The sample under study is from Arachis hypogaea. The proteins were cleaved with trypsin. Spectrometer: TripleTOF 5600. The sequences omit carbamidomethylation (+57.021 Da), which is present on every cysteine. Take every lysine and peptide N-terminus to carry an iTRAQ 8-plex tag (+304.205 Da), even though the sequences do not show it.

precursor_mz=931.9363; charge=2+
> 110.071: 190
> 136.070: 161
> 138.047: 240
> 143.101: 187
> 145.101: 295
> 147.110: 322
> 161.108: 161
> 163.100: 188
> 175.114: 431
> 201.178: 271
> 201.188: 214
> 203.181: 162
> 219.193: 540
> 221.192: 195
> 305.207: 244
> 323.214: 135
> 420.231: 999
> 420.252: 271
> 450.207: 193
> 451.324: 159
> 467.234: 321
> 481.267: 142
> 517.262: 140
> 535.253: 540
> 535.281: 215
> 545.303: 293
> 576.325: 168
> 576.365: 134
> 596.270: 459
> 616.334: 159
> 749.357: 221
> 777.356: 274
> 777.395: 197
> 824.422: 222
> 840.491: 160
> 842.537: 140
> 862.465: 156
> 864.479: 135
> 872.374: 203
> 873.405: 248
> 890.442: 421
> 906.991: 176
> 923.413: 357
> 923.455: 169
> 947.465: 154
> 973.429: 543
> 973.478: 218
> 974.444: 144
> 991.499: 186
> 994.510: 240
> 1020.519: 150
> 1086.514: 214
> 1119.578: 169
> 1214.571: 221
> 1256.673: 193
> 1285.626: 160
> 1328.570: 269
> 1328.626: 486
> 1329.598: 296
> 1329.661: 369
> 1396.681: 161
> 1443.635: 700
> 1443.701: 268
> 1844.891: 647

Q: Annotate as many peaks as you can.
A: {"467.234": "y3", "596.270": "y4", "872.374": "y6", "973.429": "y7", "1086.514": "y8", "1214.571": "y9", "1328.626": "y10", "1443.635": "y11", "777.356": "b4", "890.442": "b5", "991.499": "b6", "1396.681": "b9", "535.253": "y8-NH3++", "517.262": "b2-H2O", "973.478": "b6-H2O", "862.465": "a5", "923.413": "precursor-NH3++"}

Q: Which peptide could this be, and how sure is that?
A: DDNQLTFEEYER (confidence 0.99)

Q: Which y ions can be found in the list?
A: y3, y4, y6, y7, y8, y9, y10 and y11.